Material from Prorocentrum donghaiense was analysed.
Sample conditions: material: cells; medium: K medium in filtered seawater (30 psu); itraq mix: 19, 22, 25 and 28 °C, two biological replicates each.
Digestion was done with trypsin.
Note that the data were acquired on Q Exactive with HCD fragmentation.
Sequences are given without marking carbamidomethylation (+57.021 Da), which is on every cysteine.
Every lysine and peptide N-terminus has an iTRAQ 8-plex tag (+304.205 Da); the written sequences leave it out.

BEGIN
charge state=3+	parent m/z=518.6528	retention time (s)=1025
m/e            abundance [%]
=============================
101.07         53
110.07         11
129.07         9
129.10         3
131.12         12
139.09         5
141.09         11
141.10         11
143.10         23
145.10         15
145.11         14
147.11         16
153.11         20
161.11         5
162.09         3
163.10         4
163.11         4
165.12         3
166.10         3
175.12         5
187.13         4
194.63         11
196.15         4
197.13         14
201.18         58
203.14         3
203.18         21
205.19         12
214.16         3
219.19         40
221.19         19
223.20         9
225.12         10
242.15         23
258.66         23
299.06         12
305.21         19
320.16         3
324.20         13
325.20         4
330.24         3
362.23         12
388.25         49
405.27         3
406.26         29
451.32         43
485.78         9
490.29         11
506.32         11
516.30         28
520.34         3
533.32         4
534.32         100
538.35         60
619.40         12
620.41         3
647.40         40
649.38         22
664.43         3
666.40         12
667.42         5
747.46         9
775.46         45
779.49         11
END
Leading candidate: TQLQLQSK, very strong
Molecular formula: C54[13C]14H120N18[15N]2O20; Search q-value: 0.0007; Precursor neutral mass: 1552.937 Da
Matched peaks: 451.32: y1 +K; 538.35: y2 +S; 666.40: y3 +Q; 779.49: y4 +L; 406.26: b1 +T; 534.32: b2 +Q; 647.40: b3 +L; 775.46: b4 +Q; 520.34: y2-H2O; 649.38: y3-NH3; 516.30: b2-H2O; 506.32: a2; 619.40: a3; 747.46: a4; 101.07: immonium Q; 305.21: cleaved tag